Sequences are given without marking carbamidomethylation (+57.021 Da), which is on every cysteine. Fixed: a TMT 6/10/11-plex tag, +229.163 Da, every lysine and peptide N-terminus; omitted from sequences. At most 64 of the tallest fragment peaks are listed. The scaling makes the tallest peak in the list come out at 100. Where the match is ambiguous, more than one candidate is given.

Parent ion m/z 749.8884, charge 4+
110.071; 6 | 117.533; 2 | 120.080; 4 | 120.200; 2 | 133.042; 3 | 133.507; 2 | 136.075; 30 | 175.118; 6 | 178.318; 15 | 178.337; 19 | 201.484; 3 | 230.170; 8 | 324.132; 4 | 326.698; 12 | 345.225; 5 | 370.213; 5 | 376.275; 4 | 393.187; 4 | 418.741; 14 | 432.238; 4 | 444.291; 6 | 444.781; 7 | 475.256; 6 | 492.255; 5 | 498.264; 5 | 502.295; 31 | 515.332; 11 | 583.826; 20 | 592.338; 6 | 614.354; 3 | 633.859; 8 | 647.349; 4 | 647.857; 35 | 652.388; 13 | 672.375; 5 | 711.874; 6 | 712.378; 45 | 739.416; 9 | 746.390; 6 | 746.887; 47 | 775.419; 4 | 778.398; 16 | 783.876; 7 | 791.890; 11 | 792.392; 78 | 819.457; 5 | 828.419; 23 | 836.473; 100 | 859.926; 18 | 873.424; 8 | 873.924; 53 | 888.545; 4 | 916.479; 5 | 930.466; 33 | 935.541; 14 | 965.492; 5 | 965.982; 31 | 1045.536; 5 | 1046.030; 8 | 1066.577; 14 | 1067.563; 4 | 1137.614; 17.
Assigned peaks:
y1 +R: 175.118
y3 +VA: 345.225
y4 +V: 444.291
y5 +A: 515.332
y6 +H: 652.388
y6²⁺: 326.698
y7 +S: 739.416
y7²⁺: 370.213
y8 +P: 836.473
y8²⁺: 418.741
y9 +V: 935.541
y10 +M: 1066.577
y11 +A: 1137.614
b4: 888.545
b4²⁺: 444.781
b5²⁺ +D: 502.295
b6²⁺ +Y: 583.826
b7²⁺ +Q: 647.857
b8²⁺ +E: 712.378
b9²⁺ +C: 792.392
b10²⁺ +Y: 873.924
b11²⁺ +L: 930.466
b12²⁺ +A: 965.982
y8-NH3: 819.457
y14-H2O²⁺: 778.398
b9-NH3²⁺: 783.876
int PSHA: 393.187
int PSHAV: 492.255
H immonium: 110.071
C(cam) immonium: 133.042
Y immonium: 136.075
tag ion: 230.170
Hits: {"KSVDDYQECYLAMVPSHAVVAR": "99%"}
Theoretical neutral mass: 2995.5301 Da | Mass error: -1.9 ppm | Intensity explained: 73% | Backbone bonds with an ion: 17 of 21 | Protein: Serotransferrin (TF, Q29443) | Taxon: Bos taurus | Order not shown by the fragments: K1-D4, V20-A21

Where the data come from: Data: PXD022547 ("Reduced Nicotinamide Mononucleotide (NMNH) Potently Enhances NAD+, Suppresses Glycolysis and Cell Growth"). Organism(s): Homo sapiens. Sample details: material: cultured cells. The protein sample was treated with trypsin for digestion. The spectra come from Orbitrap Fusion Lumos, and fragmentation was by HCD.